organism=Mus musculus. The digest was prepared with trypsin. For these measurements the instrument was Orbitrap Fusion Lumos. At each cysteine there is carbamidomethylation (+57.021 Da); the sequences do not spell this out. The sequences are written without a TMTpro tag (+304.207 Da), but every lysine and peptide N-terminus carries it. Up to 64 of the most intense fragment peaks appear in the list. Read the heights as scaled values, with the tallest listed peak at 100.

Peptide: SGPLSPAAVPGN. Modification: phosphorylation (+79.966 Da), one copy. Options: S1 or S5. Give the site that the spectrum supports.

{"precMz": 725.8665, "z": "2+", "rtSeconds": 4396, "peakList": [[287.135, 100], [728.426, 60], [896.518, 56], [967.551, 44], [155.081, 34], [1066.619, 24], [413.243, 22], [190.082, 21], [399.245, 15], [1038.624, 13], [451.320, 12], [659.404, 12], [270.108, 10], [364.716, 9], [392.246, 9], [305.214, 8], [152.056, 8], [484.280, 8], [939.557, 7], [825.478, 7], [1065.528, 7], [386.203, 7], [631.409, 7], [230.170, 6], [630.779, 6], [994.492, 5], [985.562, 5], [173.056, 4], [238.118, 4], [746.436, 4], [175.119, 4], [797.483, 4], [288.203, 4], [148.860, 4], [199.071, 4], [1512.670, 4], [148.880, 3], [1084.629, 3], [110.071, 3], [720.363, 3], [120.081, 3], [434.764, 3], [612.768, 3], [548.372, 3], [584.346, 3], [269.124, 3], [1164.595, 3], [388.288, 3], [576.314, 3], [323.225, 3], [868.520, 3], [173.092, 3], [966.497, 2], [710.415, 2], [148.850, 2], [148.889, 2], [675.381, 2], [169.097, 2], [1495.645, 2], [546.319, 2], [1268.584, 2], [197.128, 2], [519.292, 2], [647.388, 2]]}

S5 fits b1 at 392.246, b3 at 546.319 and b4 at 659.404; the alternative, S1, fails to. Localized to S5: SGPLS[+79.9663]PAAVPGN.

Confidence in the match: secure, 99%
Peak annotations: 155.081 is internal GP; 169.097 is internal PA; 173.056 is y2-NH3; 190.082 is y2; 197.128 is internal VP; 269.124 is y3-H2O; 270.108 is y3-NH3; 287.135 is y3; 305.214 is intact tag; 386.203 is y4; 392.246 is b1; 546.319 is b3; 631.409 is a4; 659.404 is b4; 728.426 is b5-H3PO4; 825.478 is b6-H3PO4; 896.518 is b7-H3PO4; 966.497 is a7; 967.551 is b8-H3PO4; 994.492 is b7; 1065.528 is b8; 1066.619 is b9-H3PO4; 1164.595 is b9